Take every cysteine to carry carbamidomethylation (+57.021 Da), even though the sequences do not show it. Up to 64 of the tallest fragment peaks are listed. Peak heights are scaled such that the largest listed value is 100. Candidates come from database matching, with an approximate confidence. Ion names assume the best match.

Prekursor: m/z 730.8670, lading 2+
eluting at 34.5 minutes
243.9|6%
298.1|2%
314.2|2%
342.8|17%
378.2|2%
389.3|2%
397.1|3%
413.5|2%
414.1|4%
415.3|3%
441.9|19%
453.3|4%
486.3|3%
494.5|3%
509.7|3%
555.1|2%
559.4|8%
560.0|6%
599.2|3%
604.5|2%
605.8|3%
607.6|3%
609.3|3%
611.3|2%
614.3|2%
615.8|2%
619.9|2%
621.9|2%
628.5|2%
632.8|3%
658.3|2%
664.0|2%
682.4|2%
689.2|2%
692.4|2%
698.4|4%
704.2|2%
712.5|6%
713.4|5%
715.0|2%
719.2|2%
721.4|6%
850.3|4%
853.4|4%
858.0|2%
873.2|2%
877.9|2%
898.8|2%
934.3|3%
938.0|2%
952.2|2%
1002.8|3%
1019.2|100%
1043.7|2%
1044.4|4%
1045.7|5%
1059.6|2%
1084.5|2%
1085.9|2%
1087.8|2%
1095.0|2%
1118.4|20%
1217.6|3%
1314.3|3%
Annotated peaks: 1019.2 y_9; 1118.4 y_10; 441.9 b_4; 342.8 b_3; 559.4 y_10++; 243.9 b_2; 414.1 a_4; 853.4 b_8; 609.3 y_11++; 934.3 b_9-H2O; 1314.3 b_12; 952.2 b_9
Likeliest peptide: GWVVPNSIVCDSK (confidence 99%)
Theoretical neutral mass: 1459.7129 Da | Precursor error: +4.4 ppm | Explained intensity: 58% | Protein: N-acetyl-gamma-glutamyl-phosphate reductase (argC, A0A2T5IIP9) | Position in protein: 166-178 | Species: Trichococcus patagoniensis | Precursor neutral mass: 1459.719 Da

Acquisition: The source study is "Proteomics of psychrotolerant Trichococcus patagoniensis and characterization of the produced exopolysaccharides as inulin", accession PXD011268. The sample comes from Trichococcus patagoniensis. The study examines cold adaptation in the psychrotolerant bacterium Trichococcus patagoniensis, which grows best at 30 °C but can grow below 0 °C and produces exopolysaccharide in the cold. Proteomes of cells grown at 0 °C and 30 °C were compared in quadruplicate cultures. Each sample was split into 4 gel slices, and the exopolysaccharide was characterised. Conditions of this sample: strain: DSM 18806T; material: cells; treatment: growth at 30 °C; extract: French press lysate, in-gel tryptic digest; fraction: gel slice c. Peptides were produced with trypsin as the protease. The measurements used LTQ Orbitrap as the mass spectrometer and CID for fragmentation. MS2 resolution: low (0.5 m/z tolerance).